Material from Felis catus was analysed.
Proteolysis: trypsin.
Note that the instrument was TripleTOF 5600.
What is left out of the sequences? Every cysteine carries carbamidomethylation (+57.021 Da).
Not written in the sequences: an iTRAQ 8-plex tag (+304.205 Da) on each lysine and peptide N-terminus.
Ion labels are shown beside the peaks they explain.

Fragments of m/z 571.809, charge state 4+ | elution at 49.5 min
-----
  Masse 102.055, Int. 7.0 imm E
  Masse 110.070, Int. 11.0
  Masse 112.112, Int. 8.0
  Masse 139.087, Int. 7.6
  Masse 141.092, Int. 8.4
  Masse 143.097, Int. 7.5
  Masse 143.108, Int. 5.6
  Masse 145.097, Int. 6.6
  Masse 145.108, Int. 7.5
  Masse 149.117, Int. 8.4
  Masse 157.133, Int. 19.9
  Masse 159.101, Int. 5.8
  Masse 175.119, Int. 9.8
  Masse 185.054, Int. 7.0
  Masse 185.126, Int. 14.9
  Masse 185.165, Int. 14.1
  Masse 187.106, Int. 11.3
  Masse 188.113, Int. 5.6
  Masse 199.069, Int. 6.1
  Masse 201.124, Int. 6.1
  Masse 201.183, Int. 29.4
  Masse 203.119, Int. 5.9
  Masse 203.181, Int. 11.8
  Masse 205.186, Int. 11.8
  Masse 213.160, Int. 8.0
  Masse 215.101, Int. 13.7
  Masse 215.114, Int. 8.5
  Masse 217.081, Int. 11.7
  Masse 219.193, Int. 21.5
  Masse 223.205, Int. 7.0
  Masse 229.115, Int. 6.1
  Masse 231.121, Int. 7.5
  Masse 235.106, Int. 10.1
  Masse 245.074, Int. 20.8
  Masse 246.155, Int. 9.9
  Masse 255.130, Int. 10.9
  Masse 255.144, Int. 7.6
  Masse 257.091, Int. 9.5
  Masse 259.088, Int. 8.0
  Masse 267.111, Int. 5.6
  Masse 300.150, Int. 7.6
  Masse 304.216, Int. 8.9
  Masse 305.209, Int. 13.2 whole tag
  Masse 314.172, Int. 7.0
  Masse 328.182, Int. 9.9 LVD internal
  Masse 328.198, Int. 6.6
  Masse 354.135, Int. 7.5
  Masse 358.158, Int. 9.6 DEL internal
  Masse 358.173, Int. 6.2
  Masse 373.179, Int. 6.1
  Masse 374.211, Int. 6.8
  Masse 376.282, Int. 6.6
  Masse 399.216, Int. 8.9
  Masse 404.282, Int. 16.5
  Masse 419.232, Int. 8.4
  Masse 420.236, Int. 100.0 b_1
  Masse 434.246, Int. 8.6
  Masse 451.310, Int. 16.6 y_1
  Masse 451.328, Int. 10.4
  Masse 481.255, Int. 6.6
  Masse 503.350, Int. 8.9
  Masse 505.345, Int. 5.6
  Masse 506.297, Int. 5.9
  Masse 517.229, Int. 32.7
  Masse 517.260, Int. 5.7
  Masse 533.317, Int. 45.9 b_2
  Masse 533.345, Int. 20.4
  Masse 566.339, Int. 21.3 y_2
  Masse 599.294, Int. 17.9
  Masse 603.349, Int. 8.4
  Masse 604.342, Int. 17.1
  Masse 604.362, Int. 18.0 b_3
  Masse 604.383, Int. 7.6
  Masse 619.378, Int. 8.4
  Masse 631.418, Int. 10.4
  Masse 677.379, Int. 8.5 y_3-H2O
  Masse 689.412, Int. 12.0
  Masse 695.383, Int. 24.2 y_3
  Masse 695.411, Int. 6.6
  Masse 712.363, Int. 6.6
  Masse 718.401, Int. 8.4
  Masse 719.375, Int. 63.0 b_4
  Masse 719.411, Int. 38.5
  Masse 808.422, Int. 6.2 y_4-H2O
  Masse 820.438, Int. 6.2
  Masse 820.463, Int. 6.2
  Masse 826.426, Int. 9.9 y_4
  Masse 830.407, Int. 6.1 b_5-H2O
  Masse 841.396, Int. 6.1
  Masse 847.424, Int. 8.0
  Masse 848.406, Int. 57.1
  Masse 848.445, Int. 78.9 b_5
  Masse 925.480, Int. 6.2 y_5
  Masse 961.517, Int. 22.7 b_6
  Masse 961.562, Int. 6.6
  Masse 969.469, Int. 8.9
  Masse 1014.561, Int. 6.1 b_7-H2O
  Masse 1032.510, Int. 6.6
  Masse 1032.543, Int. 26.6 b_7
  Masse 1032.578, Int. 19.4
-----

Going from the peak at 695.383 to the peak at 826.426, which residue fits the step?
The gap is 131.043, which matches methionine (M), residue mass 131.040.

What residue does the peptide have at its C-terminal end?
K = lysine.

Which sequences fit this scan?
  DLADELALVDVMEDK: 0.99